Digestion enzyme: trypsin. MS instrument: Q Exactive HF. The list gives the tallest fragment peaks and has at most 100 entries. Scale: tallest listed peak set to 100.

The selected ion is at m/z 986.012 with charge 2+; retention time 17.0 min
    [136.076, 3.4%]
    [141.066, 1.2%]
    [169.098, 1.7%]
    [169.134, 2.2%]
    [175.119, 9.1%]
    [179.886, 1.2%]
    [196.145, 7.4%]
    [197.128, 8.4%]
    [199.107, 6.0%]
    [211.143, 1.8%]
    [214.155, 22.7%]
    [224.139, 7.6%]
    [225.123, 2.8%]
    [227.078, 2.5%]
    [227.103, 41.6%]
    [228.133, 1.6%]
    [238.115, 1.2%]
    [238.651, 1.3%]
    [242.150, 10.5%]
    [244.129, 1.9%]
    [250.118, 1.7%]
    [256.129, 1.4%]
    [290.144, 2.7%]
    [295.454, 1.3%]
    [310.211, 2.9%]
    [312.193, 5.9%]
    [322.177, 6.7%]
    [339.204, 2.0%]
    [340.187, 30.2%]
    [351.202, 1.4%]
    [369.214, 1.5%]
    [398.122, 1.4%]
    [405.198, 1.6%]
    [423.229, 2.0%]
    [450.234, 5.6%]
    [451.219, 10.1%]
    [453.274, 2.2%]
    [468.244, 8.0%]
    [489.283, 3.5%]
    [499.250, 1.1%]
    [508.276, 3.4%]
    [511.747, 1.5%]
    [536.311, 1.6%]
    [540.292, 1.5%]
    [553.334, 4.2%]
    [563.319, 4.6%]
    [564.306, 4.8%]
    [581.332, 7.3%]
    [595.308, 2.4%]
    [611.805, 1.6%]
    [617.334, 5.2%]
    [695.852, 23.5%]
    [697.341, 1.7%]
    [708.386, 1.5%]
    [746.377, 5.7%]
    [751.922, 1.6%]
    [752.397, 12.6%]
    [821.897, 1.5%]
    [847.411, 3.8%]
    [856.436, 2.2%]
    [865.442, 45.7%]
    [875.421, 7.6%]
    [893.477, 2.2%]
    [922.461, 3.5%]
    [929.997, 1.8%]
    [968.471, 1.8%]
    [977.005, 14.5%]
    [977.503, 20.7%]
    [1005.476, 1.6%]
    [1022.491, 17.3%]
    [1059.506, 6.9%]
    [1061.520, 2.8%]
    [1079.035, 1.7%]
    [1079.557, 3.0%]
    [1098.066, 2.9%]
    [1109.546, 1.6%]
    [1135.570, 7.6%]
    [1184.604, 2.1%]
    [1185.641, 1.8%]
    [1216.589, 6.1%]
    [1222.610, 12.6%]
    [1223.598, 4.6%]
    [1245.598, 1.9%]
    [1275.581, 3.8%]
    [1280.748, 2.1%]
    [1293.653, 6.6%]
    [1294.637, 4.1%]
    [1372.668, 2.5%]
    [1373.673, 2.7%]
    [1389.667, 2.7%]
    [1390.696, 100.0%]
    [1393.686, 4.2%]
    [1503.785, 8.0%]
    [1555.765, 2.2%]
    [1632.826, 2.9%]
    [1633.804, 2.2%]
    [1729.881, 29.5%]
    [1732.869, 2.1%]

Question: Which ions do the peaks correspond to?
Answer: 175.119 y1 +R | 290.144 y2 +D | 489.283 y4 +AK | 617.334 y5 +Q | 746.377 y6 +E | 875.421 y7 +E | 1022.491 y8 +F | 511.747 y8^2 | 1135.570 y9 +L | 1222.610 y10 +S | 611.805 y10^2 | 1293.653 y11 +A | 1390.696 y12 +P | 695.852 y12^2 | 1503.785 y13 +L | 752.397 y13^2 | 1632.826 y14 +E | 1729.881 y15 +P | 865.442 y15^2 | 242.150 b2 +QL | 339.204 b3 +P | 468.244 b4 +E | 581.332 b5 +L | 1005.476 y8-NH3 | 1372.668 y12-H2O | 1373.673 y12-NH3 | 856.436 y15-H2O^2 | 224.139 b2-H2O | 225.123 b2-NH3 | 322.177 b3-NH3 | 450.234 b4-H2O | 451.219 b4-NH3 | 563.319 b5-H2O | 564.306 b5-NH3 | 214.155 a2 | 553.334 a5 | 977.005 p-H2O^2 | 977.503 p-NH3^2 | 169.098 int(PA) | 199.107 int(PE-CO) | 211.143 int(LP) | 227.103 int(PE) | 244.129 int(KD) | 256.129 int(PAS) | 340.187 int(LPE) | 369.214 int(LPAS) | 453.274 int(LPEL) | 508.276 int(PELPA) | 595.308 int(PELPAS)

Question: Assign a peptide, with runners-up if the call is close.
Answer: QLPELPASLFEEQAKDR 99%

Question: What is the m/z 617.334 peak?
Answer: m/z 617.334 represents y5, namely the last 5 residues (QAKDR), charge 1+.